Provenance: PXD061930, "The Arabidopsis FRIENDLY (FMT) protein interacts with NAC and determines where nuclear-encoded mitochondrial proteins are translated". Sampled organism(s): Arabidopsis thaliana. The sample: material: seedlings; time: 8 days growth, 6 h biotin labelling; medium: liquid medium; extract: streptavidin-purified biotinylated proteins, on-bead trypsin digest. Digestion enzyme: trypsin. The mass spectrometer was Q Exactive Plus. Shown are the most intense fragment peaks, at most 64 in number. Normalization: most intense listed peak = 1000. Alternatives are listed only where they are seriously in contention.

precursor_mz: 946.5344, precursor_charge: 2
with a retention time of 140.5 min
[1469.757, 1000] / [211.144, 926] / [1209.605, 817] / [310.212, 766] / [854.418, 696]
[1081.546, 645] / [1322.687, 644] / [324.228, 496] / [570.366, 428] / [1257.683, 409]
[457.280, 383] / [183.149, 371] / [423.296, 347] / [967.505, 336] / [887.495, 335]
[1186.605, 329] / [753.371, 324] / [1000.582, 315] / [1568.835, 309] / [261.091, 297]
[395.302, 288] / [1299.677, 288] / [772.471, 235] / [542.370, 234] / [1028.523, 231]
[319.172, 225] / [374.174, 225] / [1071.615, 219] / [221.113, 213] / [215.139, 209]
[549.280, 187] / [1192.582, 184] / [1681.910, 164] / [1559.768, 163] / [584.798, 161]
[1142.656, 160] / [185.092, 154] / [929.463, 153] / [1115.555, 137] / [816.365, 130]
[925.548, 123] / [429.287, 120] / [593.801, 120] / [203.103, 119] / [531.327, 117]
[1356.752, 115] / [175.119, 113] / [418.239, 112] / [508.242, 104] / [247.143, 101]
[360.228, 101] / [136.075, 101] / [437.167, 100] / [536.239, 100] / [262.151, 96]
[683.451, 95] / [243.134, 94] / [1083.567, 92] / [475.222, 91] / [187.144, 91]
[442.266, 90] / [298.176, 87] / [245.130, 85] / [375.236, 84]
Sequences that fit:
1. IPLVFLQNITGFMVGSR	90%
Formula: C88H142N22O22S
Share of listed intensity explained: 65%
Bond coverage: 14 of 16
Measured neutral mass: 1891.054 Da
Fragment matches: 175.119 y1 +R | 262.151 y2 +S | 319.172 y3 +G | 418.239 y4 +V | 549.280 y5 +M | 753.371 y7 +GF | 854.418 y8 +T | 967.505 y9 +I | 1081.546 y10 +N | 1209.605 y11 +Q | 1322.687 y12 +L | 1469.757 y13 +F | 1568.835 y14 +V | 1681.910 y15 +L | 211.144 b2 +IP | 324.228 b3 +L | 423.296 b4 +V | 570.366 b5 +F | 683.451 b6 +L | 925.548 b8 +QN | 1192.582 y11-17 | 183.149 a2 | 395.302 a4 | 542.370 a5 | 187.144 internal IT-28 | 215.139 internal IT | 247.143 internal VF | 310.212 internal PLV | 360.228 internal LVF | 457.280 internal PLVF